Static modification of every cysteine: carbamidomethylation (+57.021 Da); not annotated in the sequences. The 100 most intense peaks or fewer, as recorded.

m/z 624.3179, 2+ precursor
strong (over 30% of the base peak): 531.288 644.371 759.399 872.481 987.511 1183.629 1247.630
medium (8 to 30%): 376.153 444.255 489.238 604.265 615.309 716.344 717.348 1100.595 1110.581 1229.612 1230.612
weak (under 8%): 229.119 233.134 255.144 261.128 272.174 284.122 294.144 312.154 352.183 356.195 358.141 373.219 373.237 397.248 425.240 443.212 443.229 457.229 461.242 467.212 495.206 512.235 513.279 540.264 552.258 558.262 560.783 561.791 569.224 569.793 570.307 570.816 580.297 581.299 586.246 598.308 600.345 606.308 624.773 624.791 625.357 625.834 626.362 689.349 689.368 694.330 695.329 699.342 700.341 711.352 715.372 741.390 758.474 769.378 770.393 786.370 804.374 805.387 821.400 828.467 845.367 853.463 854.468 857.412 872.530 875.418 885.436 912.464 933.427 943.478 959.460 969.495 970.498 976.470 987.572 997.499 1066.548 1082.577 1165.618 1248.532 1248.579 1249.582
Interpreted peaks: 759.399 = y7, 987.511 = y9, 1247.630 = parent, 872.481 = y8, 644.371 = y6, 531.288 = y5, 376.153 = b3, 604.265 = b5, 1100.595 = y10, 444.255 = y4, 489.238 = b4, 615.309 = parent-H2O++, 461.242 = a4, 233.134 = a2, 261.128 = b2, 373.219 = y3, 312.154 = b3-CH4SO, 272.174 = y2, 540.264 = b5-CH4SO, 875.418 = b8, 969.495 = y9-H2O, 976.470 = b9, 741.390 = y7-H2O, 457.229 = internal-LDID, 970.498 = y9-H2O M+1, 425.240 = b4-CH4SO, 786.370 = b7-H2O, 513.279 = y5-H2O, 255.144 = y2-NH3, 699.342 = b6-H2O, 358.141 = b3-H2O, 857.412 = b8-H2O, 912.464 = b9-CH4SO, 356.195 = y3-NH3, 1082.577 = y10-H2O, 804.374 = b7, 700.341 = b6-H2O M+1, 229.119 = internal-LD
Proposed peptide: M[Oxidation]LDIDLSATPR
Estimated probability: 0.99
Mods: oxidation on M1
Elemental formula: C52H90N14O19S
Monoisotopic mass: 1246.6227 Da
Precursor mass error: -1.2 ppm
Bond coverage: 9 of 10
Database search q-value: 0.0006
From protein: Hemopexin (hpxb, A0A8C7SZC7)
Neutral mass: 1246.621 Da
Residues whose order the peaks leave open: P10-R11

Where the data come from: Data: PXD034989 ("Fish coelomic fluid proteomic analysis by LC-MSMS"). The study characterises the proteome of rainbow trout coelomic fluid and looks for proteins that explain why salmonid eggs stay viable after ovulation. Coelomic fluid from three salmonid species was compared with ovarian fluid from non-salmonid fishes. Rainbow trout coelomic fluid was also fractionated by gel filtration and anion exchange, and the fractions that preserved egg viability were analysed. Conditions of this sample: organism: Oncorhynchus mykiss. The peptides come from proteins digested with trypsin. Instrument used: timsTOF Pro.